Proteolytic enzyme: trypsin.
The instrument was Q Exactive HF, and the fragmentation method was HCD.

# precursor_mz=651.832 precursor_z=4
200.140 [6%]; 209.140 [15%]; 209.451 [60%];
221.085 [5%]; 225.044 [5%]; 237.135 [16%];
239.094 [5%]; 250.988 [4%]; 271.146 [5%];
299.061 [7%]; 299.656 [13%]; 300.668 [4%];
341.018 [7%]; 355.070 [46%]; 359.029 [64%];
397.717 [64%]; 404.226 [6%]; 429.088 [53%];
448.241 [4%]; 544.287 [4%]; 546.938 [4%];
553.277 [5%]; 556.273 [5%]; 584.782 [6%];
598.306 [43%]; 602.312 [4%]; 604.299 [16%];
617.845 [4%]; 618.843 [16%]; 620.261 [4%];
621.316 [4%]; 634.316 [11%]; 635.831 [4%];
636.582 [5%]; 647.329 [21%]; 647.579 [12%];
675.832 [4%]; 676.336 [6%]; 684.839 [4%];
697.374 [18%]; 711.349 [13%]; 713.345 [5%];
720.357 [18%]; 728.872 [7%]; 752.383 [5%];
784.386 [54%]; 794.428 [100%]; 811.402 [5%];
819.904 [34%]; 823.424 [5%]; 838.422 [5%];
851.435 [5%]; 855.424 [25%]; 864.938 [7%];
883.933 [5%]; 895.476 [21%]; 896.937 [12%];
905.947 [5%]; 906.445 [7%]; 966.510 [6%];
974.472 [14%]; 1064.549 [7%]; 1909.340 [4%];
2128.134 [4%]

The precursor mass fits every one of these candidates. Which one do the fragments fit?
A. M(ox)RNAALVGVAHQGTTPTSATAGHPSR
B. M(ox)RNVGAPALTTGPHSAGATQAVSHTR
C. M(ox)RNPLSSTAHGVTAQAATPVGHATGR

Candidate C: M(ox)RNPLSSTAHGVTAQAATPVGHATGR. Matching b and y ions: 1 for A, 0 for B and 24 for C.

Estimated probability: 0.99
Fragment assignments: 271.15: y5^2; 299.66: y6^2; 397.72: y8^2; 404.23: y4; 448.24: y9^2; 544.29: y17^3; 546.94: b16^3; 556.27: b10^2; 584.78: b11^2; 598.31: y6; 604.30: b18^3; 634.32: b12^2; 635.83: p-CH4SO^4; 647.33: p-H2O^4; 647.58: p-NH3^4; 675.83: b13-H2O^2; 676.34: b13-H2O^2 iso1; 684.84: b13^2; 697.37: y7; 711.35: b14-H2O^2; 720.36: b14^2; 784.39: b15^2; 794.43: y8; 819.90: b16^2; 851.44: y18^2; 855.42: b17^2; 895.48: y9; 896.94: b18-H2O^2; 905.95: b18^2; 906.45: b18^2 iso1; 966.51: y10; 974.47: b9